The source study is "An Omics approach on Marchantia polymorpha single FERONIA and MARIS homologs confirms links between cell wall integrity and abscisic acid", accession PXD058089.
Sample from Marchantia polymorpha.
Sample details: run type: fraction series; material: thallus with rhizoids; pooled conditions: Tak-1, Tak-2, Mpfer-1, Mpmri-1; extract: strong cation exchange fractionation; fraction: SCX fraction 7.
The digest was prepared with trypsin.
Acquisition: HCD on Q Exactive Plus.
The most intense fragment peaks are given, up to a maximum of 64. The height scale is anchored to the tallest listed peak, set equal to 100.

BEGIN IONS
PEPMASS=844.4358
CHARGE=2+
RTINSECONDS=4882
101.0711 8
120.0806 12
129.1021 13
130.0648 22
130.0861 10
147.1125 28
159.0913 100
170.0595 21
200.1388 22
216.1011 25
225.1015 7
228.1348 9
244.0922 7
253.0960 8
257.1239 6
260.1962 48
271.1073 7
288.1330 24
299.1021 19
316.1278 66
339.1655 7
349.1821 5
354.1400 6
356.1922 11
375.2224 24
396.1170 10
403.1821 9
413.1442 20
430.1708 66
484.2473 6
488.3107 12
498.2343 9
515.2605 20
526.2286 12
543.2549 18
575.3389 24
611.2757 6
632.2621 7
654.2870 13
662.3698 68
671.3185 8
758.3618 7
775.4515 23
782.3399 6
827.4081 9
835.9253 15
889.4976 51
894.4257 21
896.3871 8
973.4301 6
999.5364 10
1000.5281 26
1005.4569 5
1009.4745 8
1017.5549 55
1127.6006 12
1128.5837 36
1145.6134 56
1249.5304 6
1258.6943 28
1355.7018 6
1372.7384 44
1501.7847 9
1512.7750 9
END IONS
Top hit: WENLQQNISSLDIK (almost certain, 99%)
Mods: none
Formula: C74H118N20O25
Calculated monoisotopic mass: 1686.8577 Da
Cleavages seen: 13 of 13
From protein: NADP-dependent oxidoreductase domain-containing protein (AXG93_2891s1570, A0A176WPC2)
Position in protein: 279-292
Taxon: Marchantia polymorpha
Fragment matches:
159.0913: imm W
662.3698: y(6)
316.1278: b(2)
430.1708: b(3)
1145.6134: y(10)
1017.5549: y(9)
889.4976: y(8)
260.1962: y(2)
1372.7384: y(12)
1128.5837: y(10)-NH3
147.1125: y(1)
1258.6943: y(11)
1000.5281: y(9)-NH3
288.1330: a(2)
375.2224: y(3)
575.3389: y(5)
775.4515: y(7)
200.1388: internal-NL-CO
515.2605: a(4)
413.1442: b(3)-NH3
543.2549: b(4)
835.9253: p-NH3++
654.2870: b(5)-NH3
129.1021: y(1)-H2O
488.3107: y(4)
1127.6006: y(10)-H2O
526.2286: b(4)-NH3
356.1922: internal-NLQ
999.5364: y(9)-H2O
130.0861: y(1)-NH3
1501.7847: y(13)
228.1348: internal-NL
403.1821: internal-SSLD
101.0711: imm Q
1009.4745: b(8)-NH3
671.3185: b(5)
896.3871: b(7)-NH3
244.0922: internal-EN
782.3399: b(6)-NH3
1355.7018: y(12)-NH3
257.1239: internal-QQ
484.2473: internal-NLQQ